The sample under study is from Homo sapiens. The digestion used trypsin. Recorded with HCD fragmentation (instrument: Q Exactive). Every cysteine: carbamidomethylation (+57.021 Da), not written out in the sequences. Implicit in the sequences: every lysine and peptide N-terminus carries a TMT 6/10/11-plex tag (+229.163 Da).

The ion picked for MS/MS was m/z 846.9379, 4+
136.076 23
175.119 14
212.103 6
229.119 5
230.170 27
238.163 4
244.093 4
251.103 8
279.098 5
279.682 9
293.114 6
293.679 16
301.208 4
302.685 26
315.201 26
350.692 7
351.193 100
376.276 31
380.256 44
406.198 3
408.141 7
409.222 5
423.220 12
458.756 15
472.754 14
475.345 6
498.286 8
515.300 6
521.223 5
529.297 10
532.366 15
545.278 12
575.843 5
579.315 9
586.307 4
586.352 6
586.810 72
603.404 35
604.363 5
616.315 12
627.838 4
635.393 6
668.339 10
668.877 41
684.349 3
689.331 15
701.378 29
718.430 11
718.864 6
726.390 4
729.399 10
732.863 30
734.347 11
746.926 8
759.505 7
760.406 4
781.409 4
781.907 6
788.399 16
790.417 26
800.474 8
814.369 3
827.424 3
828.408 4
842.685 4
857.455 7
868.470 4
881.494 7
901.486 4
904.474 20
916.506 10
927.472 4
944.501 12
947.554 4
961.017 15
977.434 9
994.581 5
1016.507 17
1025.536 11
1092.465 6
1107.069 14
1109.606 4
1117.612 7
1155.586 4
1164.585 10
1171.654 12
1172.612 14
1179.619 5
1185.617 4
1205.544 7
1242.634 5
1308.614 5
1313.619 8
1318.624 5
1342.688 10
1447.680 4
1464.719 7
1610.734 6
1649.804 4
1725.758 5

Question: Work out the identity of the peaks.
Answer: {"376.276": "y1 +K", "475.345": "y2 +V", "532.366": "y3 +G", "603.404": "y4 +A", "718.430": "y5 +D", "881.494": "y6 +Y", "994.581": "y7 +L", "1109.606": "y8 +D", "668.877": "y10++ +AR", "726.390": "y11++ +D", "790.417": "y12++ +Q", "904.474": "y14++ +ID", "961.017": "y15++ +L", "1025.536": "y16++ +E", "1107.069": "y17++ +Y", "1164.585": "y18++ +D", "1342.688": "y22++", "586.352": "b3 +RAE", "293.679": "b3++", "701.378": "b4 +D", "351.193": "b4++", "423.220": "b6++ +GS", "944.501": "b7 +V", "472.754": "b7++", "529.297": "b8++ +I", "1172.612": "b9 +D", "586.810": "b9++", "668.339": "b10++ +Y", "1464.719": "b11 +E", "732.863": "b11++", "781.409": "y12-H2O++", "781.907": "y12-NH3++", "684.349": "b4-NH3", "827.424": "b6-H2O", "828.408": "b6-NH3", "927.472": "b7-NH3", "1155.586": "b9-NH3", "1447.680": "b11-NH3", "916.506": "a7", "842.685": "prec-NH3++++", "229.119": "internal ID", "244.093": "internal DQ", "251.103": "internal DY-CO", "279.098": "internal DY", "293.114": "internal YE", "406.198": "internal YEL", "408.141": "internal DYE", "521.223": "internal IDYE", "136.076": "immonium Y", "230.170": "cleaved tag"}

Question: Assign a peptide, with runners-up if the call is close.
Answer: RAEDGSVIDYELIDQDARDLYDAGVK (confidence 0.99)